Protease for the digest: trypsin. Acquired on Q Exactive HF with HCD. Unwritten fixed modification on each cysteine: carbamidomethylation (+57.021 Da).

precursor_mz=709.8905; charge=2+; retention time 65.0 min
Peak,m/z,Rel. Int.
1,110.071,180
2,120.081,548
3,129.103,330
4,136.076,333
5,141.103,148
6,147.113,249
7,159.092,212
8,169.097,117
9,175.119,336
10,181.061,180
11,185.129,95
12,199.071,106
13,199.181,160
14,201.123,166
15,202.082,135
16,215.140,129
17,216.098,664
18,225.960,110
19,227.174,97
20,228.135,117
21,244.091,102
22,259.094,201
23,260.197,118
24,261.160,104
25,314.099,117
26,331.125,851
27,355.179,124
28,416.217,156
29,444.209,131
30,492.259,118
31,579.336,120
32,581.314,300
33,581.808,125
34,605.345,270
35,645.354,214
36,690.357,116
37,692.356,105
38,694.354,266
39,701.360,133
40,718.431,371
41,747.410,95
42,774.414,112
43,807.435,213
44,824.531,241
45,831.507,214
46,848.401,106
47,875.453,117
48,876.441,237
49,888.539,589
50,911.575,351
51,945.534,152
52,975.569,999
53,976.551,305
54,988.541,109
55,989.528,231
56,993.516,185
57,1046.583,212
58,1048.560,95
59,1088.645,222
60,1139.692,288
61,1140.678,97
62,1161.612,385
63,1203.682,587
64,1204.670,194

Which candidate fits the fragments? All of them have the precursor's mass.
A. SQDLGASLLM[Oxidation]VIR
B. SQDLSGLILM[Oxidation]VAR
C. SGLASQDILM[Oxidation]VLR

Select B (SQDLSGLILM[Oxidation]VAR).

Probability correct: 99%
Assigned peaks:
175.119: y(1)
199.071: b(2)-NH3
216.098: b(2)
314.099: b(3)-NH3
331.125: b(3)
416.217: a(4)
444.209: b(4)
492.259: y(4)
605.345: y(5)
718.431: y(6)
824.531: y(8)-CH4SO
831.507: y(7)
888.539: y(8)
975.569: y(9)
1088.645: y(10)
1203.682: y(11)